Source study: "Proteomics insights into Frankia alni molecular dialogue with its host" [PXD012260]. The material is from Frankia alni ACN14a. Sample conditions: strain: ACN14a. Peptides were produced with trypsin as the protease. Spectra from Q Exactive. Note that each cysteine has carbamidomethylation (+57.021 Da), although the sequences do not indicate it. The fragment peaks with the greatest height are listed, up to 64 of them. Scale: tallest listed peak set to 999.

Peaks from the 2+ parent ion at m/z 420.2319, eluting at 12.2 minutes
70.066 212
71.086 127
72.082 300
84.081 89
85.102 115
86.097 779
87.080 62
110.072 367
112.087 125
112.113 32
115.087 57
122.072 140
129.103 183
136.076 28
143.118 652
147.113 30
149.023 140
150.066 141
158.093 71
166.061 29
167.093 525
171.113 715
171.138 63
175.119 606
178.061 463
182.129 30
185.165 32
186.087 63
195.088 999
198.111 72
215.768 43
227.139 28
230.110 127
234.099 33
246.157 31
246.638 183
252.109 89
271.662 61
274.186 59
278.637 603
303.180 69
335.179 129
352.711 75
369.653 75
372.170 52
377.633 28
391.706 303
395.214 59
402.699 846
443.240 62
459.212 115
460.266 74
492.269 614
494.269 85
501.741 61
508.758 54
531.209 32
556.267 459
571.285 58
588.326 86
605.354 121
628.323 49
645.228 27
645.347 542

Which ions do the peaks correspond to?
y1 +R (175.119) | y3 +HM[+15.9949] (459.212) | y4 +P (556.267) | y4^2+ (278.637) | y5^2+ +L (335.179) | b2 +AV (171.113) | y1-NH3 (158.093) | y3-CH4SO (395.214) | y4-CH4SO (492.269) | y4-CH4SO^2+ (246.638) | y5-CH4SO (605.354) | y5-CH4SO^2+ (303.180) | a2 (143.118) | imm P (70.066) | imm V (72.082) | imm L/I (86.097) | imm H (110.072) | imm R-NH3 (112.087)

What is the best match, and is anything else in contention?
AVLPHM[+15.9949]R (0.99)
Looks chimeric with: GHGQWVR (2+, m/z 420.22): b2 (195.088) | b3 (252.109) | y2 (274.186) | y3 (460.266) | y4 (588.326) | y5 (645.347)